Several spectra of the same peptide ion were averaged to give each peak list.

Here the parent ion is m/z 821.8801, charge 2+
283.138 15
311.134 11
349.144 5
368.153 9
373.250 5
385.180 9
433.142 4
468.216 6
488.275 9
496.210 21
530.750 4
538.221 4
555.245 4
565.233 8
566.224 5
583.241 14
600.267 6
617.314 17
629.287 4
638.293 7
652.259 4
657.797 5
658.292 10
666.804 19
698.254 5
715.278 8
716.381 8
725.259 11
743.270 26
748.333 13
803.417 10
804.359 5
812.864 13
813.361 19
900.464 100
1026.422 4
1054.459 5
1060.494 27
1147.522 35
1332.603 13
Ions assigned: 283.138 -> a2, 311.134 -> b2, 349.144 -> int(YGQ), 368.153 -> b3, 373.250 -> y3, 433.142 -> int(GQSC(cam)), 468.216 -> a4, 488.275 -> y4, 496.210 -> b4, 530.750 -> y9++, 555.245 -> a5, 565.233 -> b5-H2O, 583.241 -> b5, 617.314 -> y5, 629.287 -> y11-H2O++, 638.293 -> y11++, 657.797 -> y12-H2O++, 658.292 -> y12-NH3++, 666.804 -> y12++, 715.278 -> a6, 716.381 -> y6, 725.259 -> b6-H2O, 743.270 -> b6, 748.333 -> y13++, 803.417 -> y7, 812.864 -> prec-H2O++, 813.361 -> prec-NH3++, 900.464 -> y8, 1026.422 -> b9, 1060.494 -> y9, 1147.522 -> y10, 1332.603 -> y12
Proposed peptides:
1. FYGQSC(cam)PSVEDVVR, 99%
Elemental formula: C71H107N19O24S | Calculated monoisotopic mass: 1641.7457 Da | Intensity explained: 92%

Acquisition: The sample was sourced from Zea mays. The technique used to fragment the peptides was CID.